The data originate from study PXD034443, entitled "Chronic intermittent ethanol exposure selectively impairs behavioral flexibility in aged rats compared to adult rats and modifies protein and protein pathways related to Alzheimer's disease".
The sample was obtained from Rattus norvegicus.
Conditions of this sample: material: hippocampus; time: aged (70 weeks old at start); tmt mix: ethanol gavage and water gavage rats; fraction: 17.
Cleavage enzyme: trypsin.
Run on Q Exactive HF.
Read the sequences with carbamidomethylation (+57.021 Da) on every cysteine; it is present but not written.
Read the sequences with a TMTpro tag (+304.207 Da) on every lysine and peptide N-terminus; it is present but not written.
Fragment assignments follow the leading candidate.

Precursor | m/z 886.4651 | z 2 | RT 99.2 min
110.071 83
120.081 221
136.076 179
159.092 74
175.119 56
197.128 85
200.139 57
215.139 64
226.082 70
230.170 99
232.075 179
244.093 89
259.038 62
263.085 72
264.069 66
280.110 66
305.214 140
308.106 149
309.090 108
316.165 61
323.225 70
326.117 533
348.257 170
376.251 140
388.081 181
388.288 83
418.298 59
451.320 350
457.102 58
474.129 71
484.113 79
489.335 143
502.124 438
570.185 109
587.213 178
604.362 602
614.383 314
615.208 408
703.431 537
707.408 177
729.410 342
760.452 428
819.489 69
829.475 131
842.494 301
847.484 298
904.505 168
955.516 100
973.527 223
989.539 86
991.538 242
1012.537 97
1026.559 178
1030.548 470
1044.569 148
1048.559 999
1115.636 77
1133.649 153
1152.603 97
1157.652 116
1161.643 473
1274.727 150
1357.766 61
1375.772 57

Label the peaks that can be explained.
1048.559 b9, 604.362 b3, 703.431 b4, 326.117 y2, 1161.643 b10, 1030.548 b9-18, 760.452 b5, 847.484 b6, 991.538 b8, 973.527 b8-18, 120.081 imm(F), 232.075 int AC, 348.257 a1, 904.505 b7, 1133.649 a10, 1274.727 b11, 308.106 y2-18, 489.335 b2, 376.251 b1, 305.214 intact tag, 829.475 b6-18, 197.128 int LT-18, 819.489 a6, 215.139 int LT, 1357.766 b12-18, 1375.772 b12

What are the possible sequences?
ALDVGSGSGILTACF
Conf.: 0.99

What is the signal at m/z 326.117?
Assignment for m/z 326.117: y2, i.e. the last 2 residues (CF), charge 1+.

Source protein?
Protein-L-isoaspartate(D-aspartate) O-methyltransferase (Pcmt1, P22062), residues 82 to 96.

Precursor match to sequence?
The m/z should be 886.4646 in theory, so the error is +0.5 ppm.

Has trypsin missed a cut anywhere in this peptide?
No.